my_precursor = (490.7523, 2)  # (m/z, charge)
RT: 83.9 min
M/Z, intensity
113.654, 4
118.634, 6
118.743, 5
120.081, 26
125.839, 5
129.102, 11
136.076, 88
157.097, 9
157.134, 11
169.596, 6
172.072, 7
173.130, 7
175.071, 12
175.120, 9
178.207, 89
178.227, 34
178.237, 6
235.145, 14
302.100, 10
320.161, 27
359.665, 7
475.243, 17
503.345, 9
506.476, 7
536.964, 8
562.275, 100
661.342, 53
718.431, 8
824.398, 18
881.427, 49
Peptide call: VGYVSGWGR
Conf.: near certain, 99%
Modifications: none; Precursor error: +2.5 ppm; Cleavages seen: 6 of 8; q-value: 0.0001; Measured neutral mass: 979.490 Da
Interpreted peaks:
ion	m/z
y1	175.120
y4	475.243
y5	562.275
y6	661.342
y8	881.427
b2	157.097
b3	320.161
a2	129.102
imm(Y)	136.076

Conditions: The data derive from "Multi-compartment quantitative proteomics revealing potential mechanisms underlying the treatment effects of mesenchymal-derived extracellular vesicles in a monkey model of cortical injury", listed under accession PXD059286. The sample was taken from Macaca mulatta. Recorded for this sample: material: depleted plasma; health: cortical injury of primary motor cortex; time: 14 days after injury (before second infusion). The protease here was trypsin. For these measurements the instrument was Orbitrap Fusion Lumos and fragmentation was done by HCD.